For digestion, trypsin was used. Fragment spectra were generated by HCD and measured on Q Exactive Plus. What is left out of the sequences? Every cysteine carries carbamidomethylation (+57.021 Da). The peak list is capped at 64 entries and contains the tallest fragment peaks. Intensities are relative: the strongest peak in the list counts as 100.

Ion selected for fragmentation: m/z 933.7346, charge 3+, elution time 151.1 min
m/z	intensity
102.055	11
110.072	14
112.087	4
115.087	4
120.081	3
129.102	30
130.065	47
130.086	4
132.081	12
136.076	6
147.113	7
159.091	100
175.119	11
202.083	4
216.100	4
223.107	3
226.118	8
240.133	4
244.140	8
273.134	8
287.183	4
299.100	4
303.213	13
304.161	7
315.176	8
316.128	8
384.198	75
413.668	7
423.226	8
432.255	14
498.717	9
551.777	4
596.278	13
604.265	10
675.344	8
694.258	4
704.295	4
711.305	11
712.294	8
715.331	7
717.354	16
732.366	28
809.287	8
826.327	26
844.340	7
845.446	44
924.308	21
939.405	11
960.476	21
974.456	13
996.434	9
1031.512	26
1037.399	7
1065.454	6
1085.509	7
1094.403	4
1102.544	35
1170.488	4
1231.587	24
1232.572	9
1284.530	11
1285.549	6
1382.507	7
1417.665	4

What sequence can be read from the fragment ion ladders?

Precursor m/z 933.7346, charge 3+, neutral mass 2798.182 Da.

y ladder, starting at 19.018 for water plus a proton, read from the C-terminus:
y1 147.113: +128.095 = K
y2 303.213: +156.100 = R
y3 432.255: +129.042 = E
y5 675.344: +243.089 = a gap that fits D + Q, or E + N, or G + W (order open)
y6 732.366: +57.022 = G
y7 845.446: +113.080 = L/I
y8 960.476: +115.030 = D
y9 1031.512: +71.036 = A
y10 1102.544: +71.032 = A
y11 1231.587: +129.043 = E
y12 1417.665: +186.078 = W
Going from the last y ion to the whole peptide (MH+): 1381.52 = a gap that this step does not resolve

b series | from N-terminus | start H+ (1.007):
b2 244.140: +243.133 = a gap that fits D + K, or R + S (order open)
b3 315.176: +71.036 = A
b 694.258: +379.082 = a gap that this step does not resolve
b 809.287: +115.029 = D
b 924.308: +115.021 = D
b 1037.399: +113.091 = L/I
b 1094.403: +57.004 = G
b 1382.507: +288.104 = a gap that fits C(+57.02) + Q (order open)

Together the steps give <243.133>A<379.082>DDLG<288.104>WEAADLG<243.089>ERK, with each open stretch written as its mass. I and L are not distinguished.

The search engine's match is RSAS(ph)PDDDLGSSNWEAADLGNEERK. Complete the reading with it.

The gap of 243.133 is RS, calculated 243.133.
The gap of 379.082 is S(ph)PD, calculated 379.078.
The gap of 288.104 is SSN, calculated 288.107.
The gap of 243.089 is NE, calculated 243.086.
The peptide's calculated mass is 2798.178 Da.

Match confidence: confident
Fragment matches: 147.113 y1+, 303.213 y2+, 432.255 y3+, 675.344 y5+, 732.366 y6+, 845.446 y7+, 423.226 y7++, 960.476 y8+, 1031.512 y9+, 1102.544 y10+, 551.777 y10++, 1231.587 y11+, 1417.665 y12+, 244.140 b2+, 315.176 b3+, 694.258 b6+, 809.287 b7+, 924.308 b8+, 1037.399 b9+, 1094.403 b10+, 1382.507 b13+, 129.102 y1-H2O+, 130.086 y1-NH3+, 715.331 y6-NH3+, 1085.509 y10-NH3+, 384.198 b4-H3PO4+, 596.278 b6-H3PO4+, 711.305 b7-H3PO4+, 826.327 b8-H3PO4+, 413.668 b8-H3PO4++, 939.405 b9-H3PO4+, 996.434 b10-H3PO4+, 498.717 b10-H3PO4++, 1170.488 b12-H3PO4+, 1284.530 b13-H3PO4+, 287.183 a3+, 202.083 int. SN, 316.128 int. WE, 102.055 immonium E, 112.087 immonium R-NH3, 159.091 immonium W